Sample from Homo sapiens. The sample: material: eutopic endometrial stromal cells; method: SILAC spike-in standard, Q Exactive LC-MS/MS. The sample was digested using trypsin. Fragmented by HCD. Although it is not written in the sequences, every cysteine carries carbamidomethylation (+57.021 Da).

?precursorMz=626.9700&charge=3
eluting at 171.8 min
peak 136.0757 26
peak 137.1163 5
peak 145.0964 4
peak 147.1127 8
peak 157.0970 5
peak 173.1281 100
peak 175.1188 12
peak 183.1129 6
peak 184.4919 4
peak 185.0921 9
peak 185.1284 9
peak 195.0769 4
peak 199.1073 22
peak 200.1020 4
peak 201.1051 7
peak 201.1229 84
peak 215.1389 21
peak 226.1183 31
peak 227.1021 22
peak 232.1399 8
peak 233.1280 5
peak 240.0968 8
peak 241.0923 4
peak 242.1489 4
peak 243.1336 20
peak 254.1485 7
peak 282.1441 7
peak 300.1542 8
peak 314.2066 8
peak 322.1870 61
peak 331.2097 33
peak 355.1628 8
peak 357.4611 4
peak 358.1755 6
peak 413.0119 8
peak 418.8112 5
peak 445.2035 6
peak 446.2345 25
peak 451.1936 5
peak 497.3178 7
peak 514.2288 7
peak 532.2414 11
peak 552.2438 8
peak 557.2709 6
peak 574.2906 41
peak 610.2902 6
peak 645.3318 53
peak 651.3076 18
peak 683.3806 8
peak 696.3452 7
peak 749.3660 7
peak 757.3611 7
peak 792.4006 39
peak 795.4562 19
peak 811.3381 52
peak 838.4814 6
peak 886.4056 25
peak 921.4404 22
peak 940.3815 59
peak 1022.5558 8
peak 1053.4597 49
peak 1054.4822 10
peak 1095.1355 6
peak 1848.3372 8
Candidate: LSPPYSSPQEFAQDVGR picked at isotope +1
How sure: medium
Alternative assignments: LSPPYSSPQ[+0.9840]EFAQDVGR - very low
The extra dalton could be deamidation or an isotope peak.
Source protein: Transcription intermediary factor 1-beta (TRIM28, Q13263) | Protein positions: 751-767 | Precursor neutral mass: 1877.888 Da (M+1 peak)
Peak labels for the leading candidate: 136.0757 is imm(Y), 157.0970 is internal-VG, 173.1281 is a2+, 175.1188 is y1+, 183.1129 is b2-H2O+, 185.0921 is internal-SP, 200.1020 is internal-AQ, 201.1229 is b2+, 226.1183 is internal-PQ, 232.1399 is y2+, 282.1441 is internal-SPP, 331.2097 is y3+, 355.1628 is internal-PQE, 358.1755 is internal-PPY, 446.2345 is y4+, 532.2414 is internal-PPYSS, 557.2709 is y5-NH3+, 574.2906 is y5+, 792.4006 is y7+, 921.4404 is y8+